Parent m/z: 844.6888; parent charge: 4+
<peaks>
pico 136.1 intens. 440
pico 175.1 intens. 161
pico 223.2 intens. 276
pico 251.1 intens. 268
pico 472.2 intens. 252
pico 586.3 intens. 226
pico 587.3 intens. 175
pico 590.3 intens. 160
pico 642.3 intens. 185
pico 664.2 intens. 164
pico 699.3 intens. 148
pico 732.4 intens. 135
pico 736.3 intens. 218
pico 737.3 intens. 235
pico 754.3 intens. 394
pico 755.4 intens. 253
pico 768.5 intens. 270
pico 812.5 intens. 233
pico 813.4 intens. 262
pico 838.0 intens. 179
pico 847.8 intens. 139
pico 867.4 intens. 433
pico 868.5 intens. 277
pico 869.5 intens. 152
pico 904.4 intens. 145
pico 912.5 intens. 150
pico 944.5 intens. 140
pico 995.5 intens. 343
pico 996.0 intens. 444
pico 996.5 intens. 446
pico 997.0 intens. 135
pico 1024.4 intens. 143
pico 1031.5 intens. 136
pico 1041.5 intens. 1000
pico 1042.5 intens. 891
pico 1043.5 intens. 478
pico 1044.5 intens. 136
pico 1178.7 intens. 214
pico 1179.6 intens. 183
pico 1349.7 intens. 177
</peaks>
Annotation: 175.1 [y1], 586.3 [y5], 699.3 [y6], 813.4 [y7], 944.5 [y8], 1041.5 [y9], 1178.7 [y10], 732.4 [y13 2+], 996.0 [y18 2+], 664.2 [y18 3+], 912.5 [y24 3+], 251.1 [b2], 754.3 [b7], 867.4 [b8], 736.3 [b7-H2O], 737.3 [b7-NH3], 223.2 [a2], 136.1 [immonium Y], 868.5 [b8 isotope], 1179.6 [y10 isotope]
Putative IDs:
1) HLDSTSLLYQIDPSKDVDGLHPMNLGQLLR 90%
Mods: none; Molecular formula: C148H239N41O47S; Intensity explained: 53%; Bonds covered: 13 of 29; From protein: Bifunctional protein FolD (folD, Q10X46); Measured neutral mass: 3374.726 Da

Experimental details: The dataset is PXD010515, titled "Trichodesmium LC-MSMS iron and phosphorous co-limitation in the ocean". The sample is from Trichodesmium erythraeum IMS101. Sample conditions: strain: IMS101. The enzyme used for digestion was trypsin. Source instrument: Orbitrap Fusion. The fragment scans are low resolution (about ±0.5 m/z).